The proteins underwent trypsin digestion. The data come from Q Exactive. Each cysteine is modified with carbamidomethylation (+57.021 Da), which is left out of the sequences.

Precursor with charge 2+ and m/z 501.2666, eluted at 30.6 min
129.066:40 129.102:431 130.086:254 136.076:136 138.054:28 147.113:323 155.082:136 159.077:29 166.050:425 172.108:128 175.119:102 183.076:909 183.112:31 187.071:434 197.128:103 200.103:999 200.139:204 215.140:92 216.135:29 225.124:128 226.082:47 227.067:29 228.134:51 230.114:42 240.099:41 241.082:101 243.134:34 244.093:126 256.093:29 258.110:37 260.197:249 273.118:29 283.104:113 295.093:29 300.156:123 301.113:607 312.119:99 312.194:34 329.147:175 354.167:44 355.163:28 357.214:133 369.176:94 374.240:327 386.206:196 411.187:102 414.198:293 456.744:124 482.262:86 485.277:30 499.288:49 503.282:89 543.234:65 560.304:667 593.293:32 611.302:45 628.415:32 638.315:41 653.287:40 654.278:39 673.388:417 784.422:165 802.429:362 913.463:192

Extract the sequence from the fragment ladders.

The precursor sits at m/z 501.2666 with charge 2+, so the neutral mass is 1000.519 Da.

Take water plus a proton (19.018) as the start and read the y series from the C-terminus:
y1 147.113: +128.095 = K
y2 260.197: +113.084 = L/I
y3 374.240: +114.043 = N
y4 503.282: +129.042 = E
y5 560.304: +57.022 = G
y6 673.388: +113.084 = L/I
y7 802.429: +129.041 = E
Remainder from the last y ion to MH+: 199.10 = possibly A + Q

The b ladder begins at 1.007 (a proton) and is read from the N-terminus:
b2 200.103: +199.096 = possibly A + Q
b3 329.147: +129.044 = E

These singly charged ions give only part of the sequence: {199.096}ELGENLK. I and L are not distinguished.

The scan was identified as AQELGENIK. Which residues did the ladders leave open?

The gap of 199.096 is AQ, calculated 199.096.
The whole peptide comes to 1000.519 Da, against 1000.519 measured.

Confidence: 0.99
Peak identities:
200.103 → b2
183.076 → b2-NH3
560.304 → y5
301.113 → internal GEN
187.071 → internal GE
129.102 → y1-H2O
673.388 → y6
802.429 → y7
374.240 → y3
147.113 → y1
414.198 → internal LGEN
130.086 → y1-NH3
260.197 → y2
200.139 → internal NI-CO
913.463 → y8-NH3
329.147 → b3
784.422 → y7-H2O
357.214 → y3-NH3
225.124 → internal EL-H2O
172.108 → a2
244.093 → internal EN
456.744 → y8-H2O++
300.156 → internal ELG
283.104 → internal GEN-H2O
312.119 → b3-NH3
215.140 → internal EL-CO
503.282 → y4
228.134 → internal NI
226.082 → internal EN-H2O
230.114 → internal QE-CO
240.099 → internal QE-H2O
258.110 → internal QE
243.134 → internal EL
485.277 → y4-H2O
159.077 → internal GE-CO